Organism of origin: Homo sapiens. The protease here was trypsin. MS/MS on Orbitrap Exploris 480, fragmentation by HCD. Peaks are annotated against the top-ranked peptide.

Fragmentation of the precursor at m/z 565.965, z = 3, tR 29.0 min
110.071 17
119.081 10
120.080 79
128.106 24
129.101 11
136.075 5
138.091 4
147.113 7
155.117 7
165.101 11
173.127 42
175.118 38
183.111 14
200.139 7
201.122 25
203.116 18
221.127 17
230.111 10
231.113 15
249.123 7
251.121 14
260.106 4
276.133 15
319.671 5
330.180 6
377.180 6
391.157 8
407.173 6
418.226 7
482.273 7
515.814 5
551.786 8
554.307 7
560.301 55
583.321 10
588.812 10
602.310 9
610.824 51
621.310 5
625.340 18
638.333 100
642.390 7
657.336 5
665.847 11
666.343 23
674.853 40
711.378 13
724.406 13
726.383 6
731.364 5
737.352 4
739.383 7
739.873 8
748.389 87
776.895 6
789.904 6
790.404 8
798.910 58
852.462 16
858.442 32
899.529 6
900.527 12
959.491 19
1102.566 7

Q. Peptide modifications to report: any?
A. No, there is none to report.

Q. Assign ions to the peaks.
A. 175.118 y1 +R | 638.333 y5 | 319.671 y5^2+ | 377.180 y6^2+ +D | 560.301 y9^2+ +PLR | 610.824 y10^2+ +T | 674.853 y11^2+ +Q | 748.389 y12^2+ +F | 798.910 y13^2+ +T | 201.122 b2 +VT | 621.310 y5-NH3 | 1102.566 y9-NH3 | 551.786 y9-NH3^2+ | 602.310 y10-NH3^2+ | 665.847 y11-H2O^2+ | 666.343 y11-NH3^2+ | 739.383 y12-H2O^2+ | 739.873 y12-NH3^2+ | 789.904 y13-H2O^2+ | 790.404 y13-NH3^2+ | 183.111 b2-H2O | 330.180 b3-H2O | 173.127 a2 | 221.127 internal TF-CO | 230.111 internal QT | 231.113 internal TF-H2O | 249.123 internal TF | 276.133 internal FQ | 482.273 internal PLRD | 110.071 immonium H | 120.080 immonium F

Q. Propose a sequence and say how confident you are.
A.
- VTFQTPLRDPQTHR, 99%

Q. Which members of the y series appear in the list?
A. y1, y5, y6, y9, y10, y11, y12 and y13.

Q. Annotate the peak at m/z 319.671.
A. The ion observed at m/z 319.671 is y5^2+. It represents the last 5 residues (PQTHR), charge 2+.

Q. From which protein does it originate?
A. Transforming acidic coiled-coil-containing protein 3 (TACC3, Q9Y6A5), residues 55 to 68.